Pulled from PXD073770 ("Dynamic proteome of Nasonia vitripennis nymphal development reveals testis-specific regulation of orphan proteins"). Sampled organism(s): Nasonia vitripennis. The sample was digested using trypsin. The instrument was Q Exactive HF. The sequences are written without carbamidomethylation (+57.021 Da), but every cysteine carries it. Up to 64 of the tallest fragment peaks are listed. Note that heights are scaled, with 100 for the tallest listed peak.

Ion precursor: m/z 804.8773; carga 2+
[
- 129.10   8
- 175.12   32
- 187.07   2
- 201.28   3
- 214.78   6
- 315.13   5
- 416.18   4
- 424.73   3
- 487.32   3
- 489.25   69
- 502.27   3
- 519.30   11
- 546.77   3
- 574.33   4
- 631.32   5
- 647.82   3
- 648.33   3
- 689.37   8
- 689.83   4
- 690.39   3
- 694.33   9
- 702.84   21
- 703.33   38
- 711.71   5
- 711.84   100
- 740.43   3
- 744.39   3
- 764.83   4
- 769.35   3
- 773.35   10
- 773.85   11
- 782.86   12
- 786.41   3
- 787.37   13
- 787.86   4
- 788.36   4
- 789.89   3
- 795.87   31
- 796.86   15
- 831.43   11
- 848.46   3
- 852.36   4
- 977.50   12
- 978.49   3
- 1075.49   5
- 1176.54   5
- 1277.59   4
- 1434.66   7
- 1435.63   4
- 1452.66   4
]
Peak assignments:
175.12  y1
519.30  y4
848.46  y7
424.73  y7^2
977.50  y8
489.25  y8^2
546.77  y9^2
647.82  y11^2
711.84  y12^2
769.35  y13^2
187.07  b2
315.13  b3
416.18  b4
502.27  y4-NH3
631.32  y5-NH3
744.39  y6-NH3
831.43  y7-NH3
1075.49  y9-NH3
1176.54  y10-NH3
1277.59  y11-NH3
702.84  y12-H2O^2
703.33  y12-NH3^2
795.87  prec-H2O^2
Possible sequences:
  ADQTTDESLESTRR - 0.99
Mods: none
Formula: C62H105N21O29
Precursor error: +0.8 ppm
Cleavages seen: 9 of 13
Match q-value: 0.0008
Observed mass: 1607.740 Da
Stretches of unproven order: S8-E10, S11-R13